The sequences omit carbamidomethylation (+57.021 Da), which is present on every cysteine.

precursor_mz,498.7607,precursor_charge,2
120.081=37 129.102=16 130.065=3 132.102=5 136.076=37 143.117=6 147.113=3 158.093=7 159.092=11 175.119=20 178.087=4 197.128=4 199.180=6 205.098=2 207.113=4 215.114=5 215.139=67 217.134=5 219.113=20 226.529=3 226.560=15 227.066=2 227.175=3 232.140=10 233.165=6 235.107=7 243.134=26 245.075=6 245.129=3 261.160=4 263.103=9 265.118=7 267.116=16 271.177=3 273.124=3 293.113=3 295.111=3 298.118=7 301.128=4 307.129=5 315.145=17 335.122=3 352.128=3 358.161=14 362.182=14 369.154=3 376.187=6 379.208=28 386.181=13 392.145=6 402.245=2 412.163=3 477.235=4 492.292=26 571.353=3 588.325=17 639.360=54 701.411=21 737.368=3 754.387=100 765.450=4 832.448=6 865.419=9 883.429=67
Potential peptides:
1) IEDFIFGR (confident)
Molecular formula: C47H69N11O13
Monoisotopic mass: 995.5076 Da
Precursor error: -0.8 ppm
Intensity explained: 64%
Bonds covered: 7 of 7
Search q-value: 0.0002
From protein: DNA-directed RNA polymerase subunit beta' (rpoC, H9UF08)
Location: 1100-1107
Measured neutral mass: 995.507 Da
Order not shown by the fragments: none
Fragment assignments:
* 120.081 = imm(F)
* 158.093 = y1-NH3
* 175.119 = y1
* 205.098 = int(FG)
* 215.114 = y2-NH3
* 215.139 = a2
* 227.066 = int(ED-H2O)
* 232.140 = y2
* 233.165 = int(FI-CO)
* 235.107 = int(DF-CO)
* 243.134 = b2
* 245.075 = int(ED)
* 261.160 = int(FI)
* 263.103 = int(DF)
* 358.161 = b3
* 362.182 = y3-NH3
* 376.187 = int(DFI)
* 379.208 = y3
* 392.145 = int(EDF)
* 492.292 = y4
* 639.360 = y5
* 754.387 = y6
* 865.419 = y7-H2O
* 883.429 = y7
Probably mixed in: YMIWNLR/2 at m/z 498.26, with b2 295.111, y3 402.245, y4 588.325, y5 701.411, y6 832.448

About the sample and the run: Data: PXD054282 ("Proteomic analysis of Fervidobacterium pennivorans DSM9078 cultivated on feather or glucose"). The sample originates from Fervidobacterium pennivorans DSM 9078. Recorded for this sample: strain: DSM 9078; genome: CP003260. Proteolytic enzyme: trypsin. Instrument used: Orbitrap Exploris 480.